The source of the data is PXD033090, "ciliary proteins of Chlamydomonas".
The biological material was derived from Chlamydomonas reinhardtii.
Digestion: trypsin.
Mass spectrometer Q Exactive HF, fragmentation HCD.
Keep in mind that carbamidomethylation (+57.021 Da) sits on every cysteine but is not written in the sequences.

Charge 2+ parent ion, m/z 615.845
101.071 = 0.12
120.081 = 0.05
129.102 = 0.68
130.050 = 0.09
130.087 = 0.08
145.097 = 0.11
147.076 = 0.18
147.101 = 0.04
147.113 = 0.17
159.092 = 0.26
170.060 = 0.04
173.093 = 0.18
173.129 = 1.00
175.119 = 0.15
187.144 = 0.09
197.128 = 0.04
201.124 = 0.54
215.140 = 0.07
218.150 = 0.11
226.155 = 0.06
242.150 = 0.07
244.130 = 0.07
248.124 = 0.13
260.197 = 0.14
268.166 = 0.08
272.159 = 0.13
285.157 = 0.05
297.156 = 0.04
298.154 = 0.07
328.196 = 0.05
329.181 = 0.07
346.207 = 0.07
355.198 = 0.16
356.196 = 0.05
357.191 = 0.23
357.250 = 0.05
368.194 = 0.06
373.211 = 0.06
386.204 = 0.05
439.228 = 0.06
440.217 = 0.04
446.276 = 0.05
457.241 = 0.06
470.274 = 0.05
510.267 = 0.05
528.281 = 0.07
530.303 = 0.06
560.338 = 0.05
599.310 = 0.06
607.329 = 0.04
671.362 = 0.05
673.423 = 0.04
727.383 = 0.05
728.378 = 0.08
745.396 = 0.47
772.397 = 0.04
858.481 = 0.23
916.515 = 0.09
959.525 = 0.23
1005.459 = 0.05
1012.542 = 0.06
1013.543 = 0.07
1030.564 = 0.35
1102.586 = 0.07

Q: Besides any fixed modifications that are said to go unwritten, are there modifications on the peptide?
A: No.

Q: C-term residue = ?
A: Lysine (K)

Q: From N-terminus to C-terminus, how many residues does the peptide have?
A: 10 amino acid residues.

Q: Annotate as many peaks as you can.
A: 147.113 y1 +K, 218.150 y2 +A, 346.207 y3 +Q, 560.338 y5 +TI, 673.423 y6 +L, 916.515 y8 +NE, 1102.586 y9 +W, 671.362 b5, 772.397 b6 +T, 1013.543 b8 +IQ, 129.102 y1-H2O, 130.087 y1-NH3, 201.124 y2-NH3, 328.196 y3-H2O, 329.181 y3-NH3, 272.159 y5-NH3^2, 298.154 b2-NH3, 607.329 prec-NH3^2, 101.071 immonium Q, 159.092 immonium W

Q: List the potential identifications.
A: KWNELTIQAK
Confidence: firm
Competing matches: none
Probably mixed in: SIATLQSNQLR, 2+, precursor 615.84. Ions: 175.119 y1, 530.303 y4, 745.396 y6, 858.481 y7, 959.525 y8, 1030.564 y9